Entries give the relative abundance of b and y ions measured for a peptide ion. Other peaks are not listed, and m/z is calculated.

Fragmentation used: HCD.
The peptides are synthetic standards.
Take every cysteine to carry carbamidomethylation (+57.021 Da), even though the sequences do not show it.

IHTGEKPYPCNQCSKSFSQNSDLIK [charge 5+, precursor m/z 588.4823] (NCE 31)
147.113 606 y1
251.150 999 b2
260.197 308 y2
352.198 140 b3
373.281 232 y3
382.208 61 b7++
409.219 50 b4
409.224 50 y7++
433.205 92 b11+++
463.740 422 b8++
488.308 275 y4
512.267 164 b9++
538.262 128 b5
575.340 573 y5
592.282 177 b10++
649.303 170 b11++
677.354 189 y12++
689.383 691 y6
707.988 134 b18+++
713.333 95 b12++
757.369 180 y13++
793.348 91 b13++
817.441 84 y7
844.062 45 y21+++
926.473 148 b8

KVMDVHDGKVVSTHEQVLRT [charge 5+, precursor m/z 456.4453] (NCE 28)
120.066 167 y1
228.171 36 b2
276.167 149 y2
337.508 21 b9+++
355.686 41 b6++
359.211 16 b3
370.531 39 b10+++
389.251 329 y3
390.547 61 y10+++
403.553 25 b11+++
413.200 60 b7++
441.743 350 y7++
466.247 19 b13+++
474.238 353 b4
485.276 178 y13+++
488.319 314 y4
492.267 181 y8++
505.758 179 b9++
511.933 53 b14+++
523.618 224 y14+++
535.783 999 y9++
554.947 61 b15+++
555.292 142 b10++
569.304 335 y15+++
573.307 47 b5
585.317 688 y10++
602.327 117 y16+++
616.378 236 y5
634.852 167 y11++
640.669 278 y17+++
684.349 224 y18+++
727.410 33 y13++
745.420 152 y6
784.923 37 y14++
825.392 19 b7
1070.559 25 y9

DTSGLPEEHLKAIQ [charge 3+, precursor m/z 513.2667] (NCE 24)
147.076 66 y1
217.082 223 b2
260.160 11 y2
304.114 5 b3
331.198 11 y3
355.221 5 y6++
361.135 13 b4
419.743 17 y7++
459.293 11 y4
474.219 24 b5
484.264 6 y8++
532.790 509 y9++
572.377 8 y5
589.332 64 y10++
617.843 280 y11++
639.820 4 b12++
661.359 999 y12++
696.362 9 b13++
709.436 9 y6
838.478 5 y7
967.521 3 y8
1064.573 18 y9

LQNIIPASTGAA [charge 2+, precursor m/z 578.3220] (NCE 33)
161.092 308 y2
218.114 207 y3
242.150 484 b2
319.161 94 y4
356.193 648 b3
406.193 88 y5
469.277 691 b4
574.283 999 y7
582.361 328 b5
687.367 95 y8
750.451 96 b7

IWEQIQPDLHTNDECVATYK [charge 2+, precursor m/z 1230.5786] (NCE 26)
300.171 331 b2
310.176 119 y2
411.224 256 y3
429.213 266 b3
482.261 197 y4
557.272 603 b4
670.356 641 b5
798.414 514 b6
870.403 186 y7
952.446 149 y16++
1016.476 217 y17++
1080.997 294 y18++
1099.472 137 y9
1174.037 169 y19++
1200.520 331 y10
1260.637 130 b10
1337.579 166 y11
1450.663 265 y12
1662.743 999 y14
1790.801 204 y15

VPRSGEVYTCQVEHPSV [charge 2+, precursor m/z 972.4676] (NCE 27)
302.171 440 y3
439.230 174 y4
639.301 162 b11++
753.356 127 b13++
821.886 999 b14++
870.412 148 b15++
888.457 113 b8
913.928 133 b16++
922.933 146 y16++
1376.663 126 b12
1505.705 272 b13
1642.764 190 b14

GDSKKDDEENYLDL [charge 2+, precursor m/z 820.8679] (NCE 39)
132.102 498 y1
173.056 648 b2
247.129 999 y2
260.088 147 b3
360.213 67 y3
373.669 139 b7++
388.183 127 b4
438.191 135 b8++
502.712 394 b9++
516.278 305 b5
559.733 684 b10++
627.280 304 y10++
631.305 420 b6
641.265 234 b11++
746.332 489 b7
755.321 49 b13++
875.374 420 b8
1004.417 473 b9
1118.460 579 b10
1253.553 71 y10
1281.523 150 b11

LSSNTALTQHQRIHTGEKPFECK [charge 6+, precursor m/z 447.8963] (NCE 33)
147.113 474 y1
201.123 340 b2
270.139 180 y6+++
307.143 750 y2
340.657 738 y5++
402.198 97 b4
436.186 214 y3
501.258 134 y12+++
503.246 378 b5
543.944 251 y13+++
548.261 229 y9++
574.283 106 b6
583.254 387 y4
589.630 560 y14+++
616.790 105 y10++
632.316 178 y15+++
665.999 655 y16+++
680.307 999 y5
687.367 105 b7
808.402 133 y6
815.412 111 y13++
883.941 128 y14++